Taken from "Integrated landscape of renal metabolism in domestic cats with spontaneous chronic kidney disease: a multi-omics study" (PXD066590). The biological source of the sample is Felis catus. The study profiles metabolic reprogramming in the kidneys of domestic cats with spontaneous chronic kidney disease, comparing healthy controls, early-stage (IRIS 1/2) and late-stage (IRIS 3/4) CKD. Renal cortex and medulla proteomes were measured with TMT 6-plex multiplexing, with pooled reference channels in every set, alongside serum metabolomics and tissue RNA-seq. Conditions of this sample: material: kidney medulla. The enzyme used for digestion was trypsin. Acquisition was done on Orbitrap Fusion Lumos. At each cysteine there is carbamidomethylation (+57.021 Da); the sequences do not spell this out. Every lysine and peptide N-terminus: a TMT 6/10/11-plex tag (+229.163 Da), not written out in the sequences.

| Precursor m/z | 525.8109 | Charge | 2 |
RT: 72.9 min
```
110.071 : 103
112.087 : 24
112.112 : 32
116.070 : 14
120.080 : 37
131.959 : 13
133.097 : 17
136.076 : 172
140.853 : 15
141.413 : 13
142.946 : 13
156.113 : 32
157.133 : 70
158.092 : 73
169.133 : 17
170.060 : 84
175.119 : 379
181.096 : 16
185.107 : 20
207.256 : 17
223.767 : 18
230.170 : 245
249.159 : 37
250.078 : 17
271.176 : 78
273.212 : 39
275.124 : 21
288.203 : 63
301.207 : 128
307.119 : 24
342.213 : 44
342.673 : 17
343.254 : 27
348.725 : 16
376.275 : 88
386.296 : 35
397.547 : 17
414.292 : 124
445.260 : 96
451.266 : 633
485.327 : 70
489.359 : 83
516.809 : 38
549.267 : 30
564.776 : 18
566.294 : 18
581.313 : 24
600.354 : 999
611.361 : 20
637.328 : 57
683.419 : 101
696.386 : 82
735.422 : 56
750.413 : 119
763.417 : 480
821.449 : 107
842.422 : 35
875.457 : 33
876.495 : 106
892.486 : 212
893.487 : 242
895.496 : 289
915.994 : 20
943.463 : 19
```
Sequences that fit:
- AIADYLR	possible, 50%
- ALADYIR	possible, 50%
Measured neutral mass: 1049.607 Da
Annotation under the best match:
112.087  imm. R-NH3
136.076  imm. Y
158.092  y1-NH3
175.119  y1
230.170  tag ion
271.176  y2-NH3
273.212  a1
288.203  y2
301.207  b1
386.296  a2
414.292  b2
451.266  y3
485.327  b3
516.809  parent-H2O++
549.267  y4-NH3
566.294  y4
600.354  b4
637.328  y5
735.422  a5
750.413  y6
763.417  b5
876.495  b6